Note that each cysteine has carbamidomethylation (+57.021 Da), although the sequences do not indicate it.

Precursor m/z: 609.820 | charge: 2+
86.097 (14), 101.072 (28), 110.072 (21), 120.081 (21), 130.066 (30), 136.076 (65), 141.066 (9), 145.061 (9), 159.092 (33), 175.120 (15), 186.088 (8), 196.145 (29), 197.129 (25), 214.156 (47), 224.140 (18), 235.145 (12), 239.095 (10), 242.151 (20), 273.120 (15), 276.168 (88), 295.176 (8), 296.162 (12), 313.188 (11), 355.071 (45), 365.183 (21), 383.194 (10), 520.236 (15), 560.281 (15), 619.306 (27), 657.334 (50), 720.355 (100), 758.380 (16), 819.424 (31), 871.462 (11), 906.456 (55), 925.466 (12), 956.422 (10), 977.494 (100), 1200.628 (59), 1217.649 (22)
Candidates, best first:
1) QLASVTVEDTR, probability 0.99
Mods: none
Monoisotopic mass: 1217.6252 Da
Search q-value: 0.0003
Source protein: Ribosome-recycling factor (frr, A0ABD0BS30)
Precursor neutral mass: 1217.625 Da
Residues the ladder does not order: Q1-L2, E8-D9
Identified fragments: 175.120 [y1] | 276.168 [y2] | 520.236 [y4] | 619.306 [y5] | 720.355 [y6] | 819.424 [y7] | 906.456 [y8] | 977.494 [y9] | 242.151 [b2] | 313.188 [b3] | 224.140 [b2-H2O] | 295.176 [b3-H2O] | 296.162 [b3-NH3] | 383.194 [b4-NH3] | 925.466 [b9-H2O] | 101.072 [a1] | 214.156 [a2] | 86.097 [L/I immonium]

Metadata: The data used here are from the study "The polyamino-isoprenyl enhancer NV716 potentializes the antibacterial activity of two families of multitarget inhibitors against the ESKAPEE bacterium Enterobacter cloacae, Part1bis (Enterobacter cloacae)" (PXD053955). Source species: Enterobacter cloacae. Conditions of this sample: strain: ATCC 23355; material: cell lysate; extract: streptavidin enrichment of click-labelled proteins. Proteolysis was carried out with trypsin. The mass spectrometer used for acquisition was Q Exactive Plus. The software merged each recognised isotope cluster into one peak at charge 1.